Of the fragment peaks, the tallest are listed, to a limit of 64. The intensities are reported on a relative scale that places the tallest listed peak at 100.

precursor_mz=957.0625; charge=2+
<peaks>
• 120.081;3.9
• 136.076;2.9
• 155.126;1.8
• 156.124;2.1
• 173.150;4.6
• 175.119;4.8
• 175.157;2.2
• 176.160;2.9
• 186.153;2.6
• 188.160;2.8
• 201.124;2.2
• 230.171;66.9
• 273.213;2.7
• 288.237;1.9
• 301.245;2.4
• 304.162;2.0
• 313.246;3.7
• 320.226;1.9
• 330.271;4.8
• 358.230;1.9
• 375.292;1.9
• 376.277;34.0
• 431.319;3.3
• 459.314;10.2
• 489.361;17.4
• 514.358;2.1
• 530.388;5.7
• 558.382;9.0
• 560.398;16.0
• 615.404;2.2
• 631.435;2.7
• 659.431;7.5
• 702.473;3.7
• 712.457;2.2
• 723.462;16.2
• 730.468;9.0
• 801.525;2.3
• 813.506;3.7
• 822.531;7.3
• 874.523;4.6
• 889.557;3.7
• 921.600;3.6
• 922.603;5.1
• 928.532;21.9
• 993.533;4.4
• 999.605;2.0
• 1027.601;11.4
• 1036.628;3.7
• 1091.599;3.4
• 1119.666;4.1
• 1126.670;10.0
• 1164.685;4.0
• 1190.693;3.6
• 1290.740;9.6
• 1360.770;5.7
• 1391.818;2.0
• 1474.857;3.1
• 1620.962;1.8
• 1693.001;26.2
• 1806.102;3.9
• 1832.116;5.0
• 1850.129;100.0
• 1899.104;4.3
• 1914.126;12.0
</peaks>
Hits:
  K(tmt)TVTAM(ox)DVVYALK(tmt), favoured, 80%
  (tmt)-KTVTAM(ox)DVVYALK(tmt), outside chance, 20%
Protein: Histone H4 (H4C1, P62805) | Position in protein: 80-92 | Organism: Homo sapiens
Fragment ions under the best match:
136.076  imm Y
230.171  cleaved tag
330.271  a1
376.277  y1
431.319  a2
459.314  b2
489.361  y2
530.388  a3
558.382  b3
560.398  y3
631.435  a4
659.431  b4
702.473  a5
712.457  b5-H2O
723.462  y4
730.468  b5
813.506  b6-CH4SO
822.531  y5
921.600  y6
928.532  b7-CH4SO
1027.601  b8-CH4SO
1036.628  y7
1091.599  b8
1119.666  y8-CH4SO
1126.670  b9-CH4SO
1360.770  b11-CH4SO

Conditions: Species of origin: Homo sapiens. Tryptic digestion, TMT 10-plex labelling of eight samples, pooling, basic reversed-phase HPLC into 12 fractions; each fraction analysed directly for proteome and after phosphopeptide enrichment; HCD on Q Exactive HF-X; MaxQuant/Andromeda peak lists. Sample details: strain: iPSC line with NKX2-1 GFP and SFTPC tdTomato reporters; material: iPSC-derived alveolar epithelial type 2 cells; genotype: doxycycline-inducible KRAS G12D in AAVS1; extract: whole proteome; tmt mix: doxycycline vs vehicle. Proteolytic enzyme: trypsin. The peptides were measured on Q Exactive HF-X. Fragment peaks have been charge-reduced to 1+ wherever their charge could be determined.